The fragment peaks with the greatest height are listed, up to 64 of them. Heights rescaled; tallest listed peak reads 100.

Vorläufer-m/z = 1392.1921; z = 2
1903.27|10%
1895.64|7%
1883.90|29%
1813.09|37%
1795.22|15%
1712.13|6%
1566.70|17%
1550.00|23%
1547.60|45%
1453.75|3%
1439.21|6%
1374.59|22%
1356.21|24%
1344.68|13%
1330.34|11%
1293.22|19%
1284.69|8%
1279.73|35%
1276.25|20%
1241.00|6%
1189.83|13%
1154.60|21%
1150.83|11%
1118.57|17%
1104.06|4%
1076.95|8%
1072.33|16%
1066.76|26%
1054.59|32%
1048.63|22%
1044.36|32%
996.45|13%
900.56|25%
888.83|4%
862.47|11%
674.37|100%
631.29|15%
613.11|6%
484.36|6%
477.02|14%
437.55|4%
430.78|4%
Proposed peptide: [+26.0157]-SIWAFGPDATGPNILVDDTLPSEVDK, weak, 40%
Measured neutral mass: 2782.370 Da
Explained peaks:
b4	484.36
b5-18	613.11
b5	631.29
y6	674.37
b8	900.56
y20^2	1048.63
b10-18	1054.59
b10	1072.33
y21^2	1076.95
y10	1118.57
y22^2	1150.83
b14	1453.75
b15	1566.70
y16	1712.13
y17	1813.09
y18	1883.90

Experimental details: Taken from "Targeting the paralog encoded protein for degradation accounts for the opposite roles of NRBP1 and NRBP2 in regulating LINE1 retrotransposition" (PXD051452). The biological source of the sample is Homo sapiens. Digestion was done with trypsin. Expect fragment mass errors of up to 0.5 m/z.